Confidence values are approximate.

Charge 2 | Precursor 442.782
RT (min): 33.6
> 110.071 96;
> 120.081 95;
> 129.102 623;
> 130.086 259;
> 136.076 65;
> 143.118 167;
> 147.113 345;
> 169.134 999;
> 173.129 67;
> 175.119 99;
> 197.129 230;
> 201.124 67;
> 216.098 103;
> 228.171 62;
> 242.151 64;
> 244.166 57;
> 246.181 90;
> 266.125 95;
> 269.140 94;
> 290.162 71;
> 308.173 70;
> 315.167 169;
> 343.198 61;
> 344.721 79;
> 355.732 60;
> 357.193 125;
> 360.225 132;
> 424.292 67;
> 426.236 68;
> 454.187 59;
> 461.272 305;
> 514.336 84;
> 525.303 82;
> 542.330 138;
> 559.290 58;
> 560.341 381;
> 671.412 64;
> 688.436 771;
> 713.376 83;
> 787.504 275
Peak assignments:
147.11	y1 +K
246.18	y2 +V
360.23	y3 +N
461.27	y4 +T
560.34	y5 +V
688.44	y6 +K
344.72	y6^2+
787.50	y7 +V
197.13	b2 +PV
424.29	b4 +KV
129.10	y1-H2O
130.09	y1-NH3
228.17	y2-H2O
343.20	y3-NH3
542.33	y5-H2O
671.41	y6-NH3
169.13	a2
173.13	int VT-CO
201.12	int VT
216.10	int TN
315.17	int VTN
Match: PVKVTNVK - 0.99
Theoretical neutral mass: 883.5491 Da; Share of listed intensity explained: 77%; Bond coverage: 7 of 7; From protein: Argininosuccinate synthase (ASS1, P00966); Species: Homo sapiens; Precursor neutral mass: 883.549 Da

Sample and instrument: Taxonomy: Homo sapiens. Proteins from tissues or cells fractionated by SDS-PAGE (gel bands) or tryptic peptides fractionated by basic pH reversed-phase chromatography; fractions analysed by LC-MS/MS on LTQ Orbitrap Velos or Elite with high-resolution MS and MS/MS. Experimental condition: clinical group: histologically normal; time: adult; material: gallbladder; extract: basic reversed-phase peptide fractionation; method: basic reversed-phase fractionation, LTQ Orbitrap Elite; fraction: 02. The method of fragmentation was HCD.